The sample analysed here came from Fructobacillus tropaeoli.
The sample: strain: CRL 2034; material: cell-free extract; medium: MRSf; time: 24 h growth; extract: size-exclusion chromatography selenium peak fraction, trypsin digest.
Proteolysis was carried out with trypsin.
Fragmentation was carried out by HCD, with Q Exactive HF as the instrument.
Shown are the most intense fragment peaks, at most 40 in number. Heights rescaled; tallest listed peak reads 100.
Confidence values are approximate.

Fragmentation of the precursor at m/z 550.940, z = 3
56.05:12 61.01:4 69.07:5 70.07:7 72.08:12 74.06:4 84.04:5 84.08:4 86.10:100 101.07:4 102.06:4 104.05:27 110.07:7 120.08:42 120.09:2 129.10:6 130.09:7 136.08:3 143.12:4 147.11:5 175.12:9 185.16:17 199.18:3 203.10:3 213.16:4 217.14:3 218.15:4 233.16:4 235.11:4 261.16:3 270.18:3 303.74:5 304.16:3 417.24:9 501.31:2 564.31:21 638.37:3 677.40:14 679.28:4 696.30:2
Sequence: QGTHGTNFMIFLER
Estimated confidence: highly likely
Share of listed intensity explained: 68%; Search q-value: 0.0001; Protein match: Small ribosomal subunit protein uS4 (rpsD, A0A3F3HEL2); Protein's organism: Fructobacillus tropaeoli; Order taken from the database: Q1-N7, F8-M9
Annotation:
56.05 12 unknown
61.01 4 unknown
69.07 5 unknown
70.07 7 unknown
72.08 12 unknown
74.06 4 imm(T)
84.04 5 imm(E-H2O)
84.08 4 unknown
86.10 100 imm(L/I)
101.07 4 a1
102.06 4 imm(E)
104.05 27 imm(M)
110.07 7 imm(H)
120.08 42 imm(F)
120.09 2 unknown
129.10 6 unknown
130.09 7 unknown
136.08 3 unknown
143.12 4 unknown
147.11 5 unknown
175.12 9 y1
185.16 17 unknown
199.18 3 unknown
203.10 3 unknown
213.16 4 unknown
217.14 3 unknown
218.15 4 unknown
233.16 4 int. IF-CO
235.11 4 unknown
261.16 3 int. IF
270.18 3 unknown
303.74 5 unknown
304.16 3 y2
417.24 9 y3
501.31 2 unknown
564.31 21 y4
638.37 3 unknown
677.40 14 y5
679.28 4 b7-NH3
696.30 2 b7